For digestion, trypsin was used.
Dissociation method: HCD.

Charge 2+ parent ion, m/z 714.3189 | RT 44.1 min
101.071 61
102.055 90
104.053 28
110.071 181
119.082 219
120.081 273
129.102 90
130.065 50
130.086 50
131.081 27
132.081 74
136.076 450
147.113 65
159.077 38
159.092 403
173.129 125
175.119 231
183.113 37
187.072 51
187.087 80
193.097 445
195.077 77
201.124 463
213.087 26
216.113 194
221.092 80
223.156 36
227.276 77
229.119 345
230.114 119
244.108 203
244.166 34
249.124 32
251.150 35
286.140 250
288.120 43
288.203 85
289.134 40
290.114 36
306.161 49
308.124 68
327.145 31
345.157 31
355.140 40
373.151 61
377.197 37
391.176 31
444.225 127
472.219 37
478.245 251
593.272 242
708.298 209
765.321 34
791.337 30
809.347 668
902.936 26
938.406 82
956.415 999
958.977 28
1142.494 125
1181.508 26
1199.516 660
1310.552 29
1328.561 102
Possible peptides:
  VEGWFTDDTAMR (prob. 0.99)
Mods: none; Formula: C62H90N16O21S; Error: +3.2 ppm; Share of listed intensity explained: 70%; Cleavages seen: 11 of 11; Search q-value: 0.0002; Specificity: one end was not made by the enzyme; Stretches of unproven order: none
Fragment ions: 102.055 [imm. E], 104.053 [imm. M], 120.081 [imm. F], 159.077 [internal EG-CO], 159.092 [imm. W], 175.119 [y(1)+], 187.072 [internal EG], 201.124 [a(2)+], 216.113 [internal GW-CO], 229.119 [b(2)+], 244.108 [internal GW], 249.124 [internal FT], 286.140 [b(3)+], 288.120 [internal DTA], 289.134 [y(2)-NH3+], 306.161 [y(2)+], 355.140 [internal EGW-H2O], 373.151 [internal EGW], 377.197 [y(3)+], 391.176 [internal GWF], 444.225 [a(4)+], 472.219 [b(4)+], 478.245 [y(4)+], 593.272 [y(5)+], 708.298 [y(6)+], 791.337 [y(7)-H2O+], 809.347 [y(7)+], 938.406 [y(8)-H2O+], 956.415 [y(8)+], 1142.494 [y(9)+], 1181.508 [y(10)-H2O+], 1199.516 [y(10)+], 1310.552 [y(11)-H2O+], 1328.561 [y(11)+]